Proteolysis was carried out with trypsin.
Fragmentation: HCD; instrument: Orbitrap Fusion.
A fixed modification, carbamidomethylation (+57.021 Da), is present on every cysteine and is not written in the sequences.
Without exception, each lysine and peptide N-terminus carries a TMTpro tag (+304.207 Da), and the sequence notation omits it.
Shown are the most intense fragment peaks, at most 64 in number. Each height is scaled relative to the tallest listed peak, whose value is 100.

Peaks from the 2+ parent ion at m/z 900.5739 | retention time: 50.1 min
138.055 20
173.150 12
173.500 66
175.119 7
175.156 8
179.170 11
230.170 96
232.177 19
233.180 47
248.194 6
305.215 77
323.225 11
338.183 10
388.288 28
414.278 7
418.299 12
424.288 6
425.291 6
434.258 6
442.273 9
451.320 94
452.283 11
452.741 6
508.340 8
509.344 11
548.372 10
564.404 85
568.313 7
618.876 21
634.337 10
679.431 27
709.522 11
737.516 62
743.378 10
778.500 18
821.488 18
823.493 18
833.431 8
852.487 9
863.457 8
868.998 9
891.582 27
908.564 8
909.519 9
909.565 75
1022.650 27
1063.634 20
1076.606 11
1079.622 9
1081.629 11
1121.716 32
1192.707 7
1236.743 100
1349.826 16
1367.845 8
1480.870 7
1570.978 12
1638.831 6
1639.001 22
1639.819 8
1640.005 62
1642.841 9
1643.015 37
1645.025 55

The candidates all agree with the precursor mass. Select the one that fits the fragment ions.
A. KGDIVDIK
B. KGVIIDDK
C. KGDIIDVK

KGDIVDIK (A). The b and y ions that match come to 13 for A, 4 for B and 8 for C.

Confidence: 0.99
Annotation:
305.215 → whole tag
451.320 → y1
564.404 → y2
618.876 → b6 2+
679.431 → y3
709.522 → a1
737.516 → b1
778.500 → y4
891.582 → y5
909.565 → b3
1022.650 → b4
1063.634 → y7
1121.716 → b5
1236.743 → b6
1349.826 → b7